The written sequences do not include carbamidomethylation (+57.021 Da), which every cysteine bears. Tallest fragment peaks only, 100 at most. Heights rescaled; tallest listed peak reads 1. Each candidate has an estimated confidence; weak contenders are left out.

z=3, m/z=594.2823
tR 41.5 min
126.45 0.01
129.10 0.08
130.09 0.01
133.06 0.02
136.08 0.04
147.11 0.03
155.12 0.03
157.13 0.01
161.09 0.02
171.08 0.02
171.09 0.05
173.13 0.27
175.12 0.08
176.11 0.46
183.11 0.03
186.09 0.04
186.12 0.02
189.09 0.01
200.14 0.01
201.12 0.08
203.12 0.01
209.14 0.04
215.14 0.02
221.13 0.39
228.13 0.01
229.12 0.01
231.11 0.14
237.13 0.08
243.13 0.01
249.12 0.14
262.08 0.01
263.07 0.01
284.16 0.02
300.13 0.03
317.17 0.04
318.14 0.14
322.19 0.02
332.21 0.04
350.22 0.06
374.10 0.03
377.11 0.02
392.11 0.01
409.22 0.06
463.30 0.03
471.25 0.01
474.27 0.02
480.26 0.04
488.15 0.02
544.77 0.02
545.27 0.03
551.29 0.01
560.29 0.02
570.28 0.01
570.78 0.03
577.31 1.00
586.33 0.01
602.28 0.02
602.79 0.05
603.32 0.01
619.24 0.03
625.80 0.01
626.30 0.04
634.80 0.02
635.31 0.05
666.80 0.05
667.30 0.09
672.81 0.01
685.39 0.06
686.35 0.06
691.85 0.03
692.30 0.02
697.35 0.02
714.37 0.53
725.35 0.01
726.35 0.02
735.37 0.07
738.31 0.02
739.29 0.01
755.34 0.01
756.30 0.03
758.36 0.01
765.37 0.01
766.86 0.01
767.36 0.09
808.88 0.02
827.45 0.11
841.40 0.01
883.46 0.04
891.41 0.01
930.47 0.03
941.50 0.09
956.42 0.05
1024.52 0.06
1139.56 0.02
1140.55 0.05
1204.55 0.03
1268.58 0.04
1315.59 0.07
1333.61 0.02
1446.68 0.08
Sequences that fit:
- FTSIEDM[Oxidation]NIHPASFR - 99%
Elemental formula: C78H117N21O25S
Precursor mass error: +0.0 ppm
Bond coverage: 12 of 14
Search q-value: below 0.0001
Organism: Sordaria macrospora
Peak labels: y1 (175.12), y2 (322.19), y3 (409.22), y4 (480.26), y5 (577.31), y6 (714.37), y7 (827.45), y8 (941.50), y8^2 (471.25), y9^2 (544.77), y10^2 (602.28), y11^2 (666.80), y13^2 (766.86), b2 (249.12), y5-17 (560.29), y10-64 (1139.56), b2-18 (231.11), b3-18 (318.14), a2 (221.13), internal TS-28 (161.09), internal TS-18 (171.08), internal SI-28 (173.13), internal SI-18 (183.11), internal TS (189.09), internal NI-28 (200.14), internal SI (201.12), internal IE-28 (215.14), internal NI (228.13), internal IE (243.13), internal M[Oxidation]N (262.08), internal DM[Oxidation] (263.07), internal EDM[Oxidation]-18 (374.10), internal DM[Oxidation]N (377.11), internal EDM[Oxidation] (392.11)

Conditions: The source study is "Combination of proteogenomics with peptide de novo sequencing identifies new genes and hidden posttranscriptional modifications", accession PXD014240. Organism: Sordaria macrospora. Conditions of this sample: strain: R19027 (wild type); genotype: wild type; genome: PRJNA391581; material: mycelium; time: 7 days; medium: BMM liquid medium; method: trypsin digestion, pH 8. Proteins were proteolysed with trypsin.